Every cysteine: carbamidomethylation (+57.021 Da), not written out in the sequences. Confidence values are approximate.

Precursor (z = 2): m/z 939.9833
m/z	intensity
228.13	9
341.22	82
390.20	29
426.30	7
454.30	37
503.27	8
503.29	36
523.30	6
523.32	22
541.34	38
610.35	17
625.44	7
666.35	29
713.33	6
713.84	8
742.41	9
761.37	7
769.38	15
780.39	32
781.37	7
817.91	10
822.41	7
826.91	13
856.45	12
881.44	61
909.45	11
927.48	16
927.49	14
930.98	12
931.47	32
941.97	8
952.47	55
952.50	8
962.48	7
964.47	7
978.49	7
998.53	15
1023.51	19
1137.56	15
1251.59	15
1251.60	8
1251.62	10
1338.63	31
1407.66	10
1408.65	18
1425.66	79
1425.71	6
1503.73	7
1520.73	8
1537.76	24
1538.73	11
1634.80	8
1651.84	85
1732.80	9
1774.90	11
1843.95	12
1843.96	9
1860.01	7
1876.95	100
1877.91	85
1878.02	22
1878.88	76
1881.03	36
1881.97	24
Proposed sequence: NILLSSNNAATNYLQDK [0.99]
Modified residues: none; Chemical formula: C80H131N23O29; Error: +2.0 ppm; Explained intensity: 60%; Observed mass: 1877.952 Da
Peak assignments: y3 390.20, y4 503.29, y5 666.35, y6 780.39, y7 881.44, y8 952.47, y9 1023.51, y10 1137.56, y11 1251.60, y12 1338.63, y13 1425.66, y13²⁺ 713.33, y14 1538.73, y15 1651.84, b2 228.13, b3 341.22, b4 454.30, b5 541.34, b7 742.41, b8 856.45, b9 927.49, b10 998.53, y13-H2O 1407.66, y13-NH3 1408.65, y14-H2O 1520.73, y14-NH3²⁺ 761.37, y15-NH3 1634.80, y15-NH3²⁺ 817.91, b5-H2O 523.32, b6-H2O 610.35, precursor-H2O²⁺ 930.98, precursor-NH3²⁺ 931.47, y13²⁺ M+1 713.84

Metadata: Species: Chryseobacterium nematophagum. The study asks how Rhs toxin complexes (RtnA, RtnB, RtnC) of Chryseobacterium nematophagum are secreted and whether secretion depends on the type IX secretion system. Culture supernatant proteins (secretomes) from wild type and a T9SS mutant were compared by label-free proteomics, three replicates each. Conditions of this sample: material: culture supernatant (secreted proteins); time: overnight culture; extract: TCA precipitation. The protease used was trypsin. The measurements were made on timsTOF HT.